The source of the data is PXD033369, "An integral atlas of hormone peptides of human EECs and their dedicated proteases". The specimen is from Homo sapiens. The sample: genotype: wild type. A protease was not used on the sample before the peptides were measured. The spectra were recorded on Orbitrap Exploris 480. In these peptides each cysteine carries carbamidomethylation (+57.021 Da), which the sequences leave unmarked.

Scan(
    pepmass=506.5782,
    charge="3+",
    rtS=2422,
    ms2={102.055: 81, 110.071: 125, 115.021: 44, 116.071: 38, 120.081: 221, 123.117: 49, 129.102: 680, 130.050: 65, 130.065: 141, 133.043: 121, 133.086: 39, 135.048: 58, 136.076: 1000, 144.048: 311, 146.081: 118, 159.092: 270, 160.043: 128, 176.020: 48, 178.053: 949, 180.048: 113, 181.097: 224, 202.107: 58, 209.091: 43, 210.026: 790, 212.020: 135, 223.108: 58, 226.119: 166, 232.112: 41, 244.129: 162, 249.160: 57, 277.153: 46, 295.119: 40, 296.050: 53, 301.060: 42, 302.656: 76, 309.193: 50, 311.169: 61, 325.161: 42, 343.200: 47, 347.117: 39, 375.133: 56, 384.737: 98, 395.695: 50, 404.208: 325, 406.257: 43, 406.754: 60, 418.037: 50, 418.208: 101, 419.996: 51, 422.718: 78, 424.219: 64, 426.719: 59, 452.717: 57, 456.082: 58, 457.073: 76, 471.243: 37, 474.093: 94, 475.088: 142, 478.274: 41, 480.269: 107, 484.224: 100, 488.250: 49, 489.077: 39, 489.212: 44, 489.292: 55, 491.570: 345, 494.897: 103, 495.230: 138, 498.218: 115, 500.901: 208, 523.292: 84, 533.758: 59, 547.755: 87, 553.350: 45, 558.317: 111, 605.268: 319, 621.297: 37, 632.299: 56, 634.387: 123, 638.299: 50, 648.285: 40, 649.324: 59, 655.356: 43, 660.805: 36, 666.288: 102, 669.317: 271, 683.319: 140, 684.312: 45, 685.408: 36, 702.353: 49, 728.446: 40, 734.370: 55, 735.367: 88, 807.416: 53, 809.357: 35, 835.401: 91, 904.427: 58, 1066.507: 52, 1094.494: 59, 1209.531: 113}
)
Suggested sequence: KRGFCWCVDKY-(amid), 0.99
Molecular formula: C68H100N20O16S2
Share of listed intensity explained: 34%
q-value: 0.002
Protein: Insulin-like growth factor-binding protein 3 (IGFBP3, P17936)
Location: 258-268
Marked peaks: 181.10: y1 | 309.19: y2 | 424.22: y3 | 523.29: y4 | 683.32: y5 | 489.29: b4 | 649.32: b5 | 325.16: b5(2+) | 835.40: b6 | 418.21: b6(2+) | 498.22: b7(2+) | 1094.49: b8 | 547.76: b8(2+) | 1209.53: b9 | 605.27: b9(2+) | 669.32: b10(2+) | 666.29: y5-NH3 | 632.30: b5-NH3 | 489.21: b7-H2O(2+) | 660.81: b10-NH3(2+) | 1066.51: a8 | 500.90: precursor-NH3(3+) | 343.20: int. VDK | 375.13: int. CVD | 120.08: immonium F | 133.04: immonium C(cam) | 136.08: immonium Y | 159.09: immonium W